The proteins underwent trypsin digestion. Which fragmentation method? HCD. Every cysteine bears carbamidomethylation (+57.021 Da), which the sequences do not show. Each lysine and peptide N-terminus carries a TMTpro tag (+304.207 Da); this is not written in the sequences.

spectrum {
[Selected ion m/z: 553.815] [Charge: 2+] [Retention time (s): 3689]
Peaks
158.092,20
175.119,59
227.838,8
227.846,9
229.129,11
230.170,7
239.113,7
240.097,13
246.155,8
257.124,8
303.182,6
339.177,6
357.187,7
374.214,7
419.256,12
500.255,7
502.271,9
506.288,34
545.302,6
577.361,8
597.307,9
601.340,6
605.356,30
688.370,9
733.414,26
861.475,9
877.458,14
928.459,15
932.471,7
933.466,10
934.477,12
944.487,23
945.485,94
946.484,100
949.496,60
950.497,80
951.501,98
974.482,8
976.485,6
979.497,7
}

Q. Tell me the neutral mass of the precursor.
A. Result 1105.615 Da; calc: (m/z − 1.00728) × 2.

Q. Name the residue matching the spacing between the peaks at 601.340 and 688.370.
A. Measured gap 87.030 versus residue mass 87.032: a match to serine (S).

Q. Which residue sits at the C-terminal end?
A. The residue is arginine (R).

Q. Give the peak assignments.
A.
ion	m/z
y1+ +R	175.119
y2+ +A	246.155
y3+ +Q	374.214
y4+ +Q	502.271
y5+ +V	601.340
y6+ +S	688.370
b1+ +N	419.256
b2+ +S	506.288
b3+ +V	605.356
b4+ +Q	733.414
b5+ +Q	861.475
y1-NH3+	158.092
y2-NH3+	229.129
y3-NH3+	357.187
a3+	577.361
precursor-NH3++	545.302

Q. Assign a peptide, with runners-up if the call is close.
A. NSVQQAR
Posterior probability: 99%
Could also be: none in contention

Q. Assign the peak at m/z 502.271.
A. It is y4+ at m/z 502.271: the last 4 residues (QQAR), charge 1+.

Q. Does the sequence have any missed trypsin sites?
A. There are none.

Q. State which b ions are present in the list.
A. b1, b2, b3, b4 and b5.

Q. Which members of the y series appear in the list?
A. y1, y2, y3, y4, y5 and y6.